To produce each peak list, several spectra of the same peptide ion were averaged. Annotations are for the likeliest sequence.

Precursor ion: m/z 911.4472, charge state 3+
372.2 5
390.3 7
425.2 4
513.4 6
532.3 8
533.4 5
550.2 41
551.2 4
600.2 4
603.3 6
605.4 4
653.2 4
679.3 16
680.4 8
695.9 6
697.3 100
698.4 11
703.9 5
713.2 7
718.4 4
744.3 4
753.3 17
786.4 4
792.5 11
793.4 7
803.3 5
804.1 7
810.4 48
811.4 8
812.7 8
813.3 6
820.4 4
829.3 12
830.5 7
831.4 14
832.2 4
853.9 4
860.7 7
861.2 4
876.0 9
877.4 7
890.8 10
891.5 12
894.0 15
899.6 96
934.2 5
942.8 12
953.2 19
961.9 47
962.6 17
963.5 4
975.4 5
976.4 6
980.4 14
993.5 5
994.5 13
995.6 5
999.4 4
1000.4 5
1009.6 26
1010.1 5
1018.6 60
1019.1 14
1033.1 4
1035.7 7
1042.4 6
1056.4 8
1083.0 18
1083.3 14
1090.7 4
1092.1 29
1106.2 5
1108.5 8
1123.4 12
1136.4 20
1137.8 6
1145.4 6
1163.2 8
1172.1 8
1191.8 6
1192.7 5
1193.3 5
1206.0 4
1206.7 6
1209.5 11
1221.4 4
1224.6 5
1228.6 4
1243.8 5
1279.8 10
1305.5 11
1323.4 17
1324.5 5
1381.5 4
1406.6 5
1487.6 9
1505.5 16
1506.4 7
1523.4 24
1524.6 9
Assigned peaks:
390.3: y3+
550.2: y4+
697.3: y5+
810.4: y6+
980.4: y8+
1108.5: y9+
1209.5: y10+
603.3: b5+
718.4: b6+
831.4: b7+
994.5: b8+
1123.4: b9+
1224.6: b10+
1323.4: b11+
812.7: b14++
961.9: b17++
1018.6: b18++
1092.1: b19++
1172.1: b20++
1279.8: b22++
372.2: y3-H2O+
679.3: y5-H2O+
891.5: y7-H2O+
425.2: b4-H2O+
976.4: b8-H2O+
1305.5: b11-H2O+
753.3: b13-H2O++
953.2: b17-H2O++
1009.6: b18-H2O++
1083.0: b19-H2O++
551.2: y4+ isotope
680.4: y5-H2O+ isotope
698.4: y5+ isotope
811.4: y6+ isotope
995.6: b8+ isotope
1324.5: b11+ isotope
Ranked matches:
1) LDTLC(cam)DLYETVTVTQAVIFC(cam)NTR (confident)
Modified residues: carbamidomethylation on C5 and carbamidomethylation on C20
Calculated monoisotopic mass: 2731.3197 Da
Bond coverage: 15 of 22
Protein: ATP-dependent RNA helicase eIF4A (tif1, P47943)
Protein positions: 246-268
Residues the ladder does not order: L1-C5, T12-V13, A16-V17, N21-T22

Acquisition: Source organism: Schizosaccharomyces pombe. Fragmentation: CID. Low-resolution MS/MS; allow 0.5 m/z on fragment masses.